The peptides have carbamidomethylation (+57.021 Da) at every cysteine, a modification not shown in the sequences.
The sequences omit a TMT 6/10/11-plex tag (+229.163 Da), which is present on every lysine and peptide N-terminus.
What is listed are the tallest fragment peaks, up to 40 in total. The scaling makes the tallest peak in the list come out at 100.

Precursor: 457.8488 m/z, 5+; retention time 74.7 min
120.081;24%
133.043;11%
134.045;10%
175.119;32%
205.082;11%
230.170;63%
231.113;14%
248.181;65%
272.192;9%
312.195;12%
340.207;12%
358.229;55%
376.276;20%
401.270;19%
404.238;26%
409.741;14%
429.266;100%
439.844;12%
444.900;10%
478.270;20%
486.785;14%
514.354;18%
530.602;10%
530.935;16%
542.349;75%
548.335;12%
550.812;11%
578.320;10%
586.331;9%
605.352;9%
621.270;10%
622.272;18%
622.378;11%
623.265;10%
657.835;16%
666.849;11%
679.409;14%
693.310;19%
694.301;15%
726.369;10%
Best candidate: QALHQFCAQHGRPPRPR
Chance of being right: 0.99
Modified residues: only the fixed ones | Molecular formula: C96[13C]4H158N35[15N]O24S | Theoretical neutral mass: 2284.2075 Da | Precursor error: +0.1 ppm | Bonds covered: 10 of 16 | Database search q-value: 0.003 | Species: Homo sapiens | Observed mass: 2284.208 Da | Specificity: one end was not made by the enzyme | Order not shown by the fragments: F6-C7, H10-R12, P13-P16
Fragment ions: 429.27 (b2+), 542.35 (b3+), 230.17 (tag ion), 358.23 (b1+), 175.12 (y1+), 404.24 (b5++), 120.08 (imm(F)), 478.27 (y8-NH3++), 401.27 (a2+), 514.35 (a3+), 657.84 (y11-NH3++), 486.79 (y8++), 409.74 (y7-NH3++), 679.41 (b4+), 340.21 (b4++), 622.38 (y5+), 133.04 (imm(C(cam))), 550.81 (y9++), 586.33 (y10++), 605.35 (y5-NH3+)

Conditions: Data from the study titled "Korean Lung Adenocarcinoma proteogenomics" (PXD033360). The sample material stems from Homo sapiens. Recorded for this sample: material: lung tissue; clinical group: never-smoker lung adenocarcinoma without EGFR or ALK alteration; extract: tryptic peptides, high-pH reversed-phase fraction, global proteome; fraction: 1. Proteolysis: trypsin. The spectra come from Q Exactive, and fragmentation was by HCD.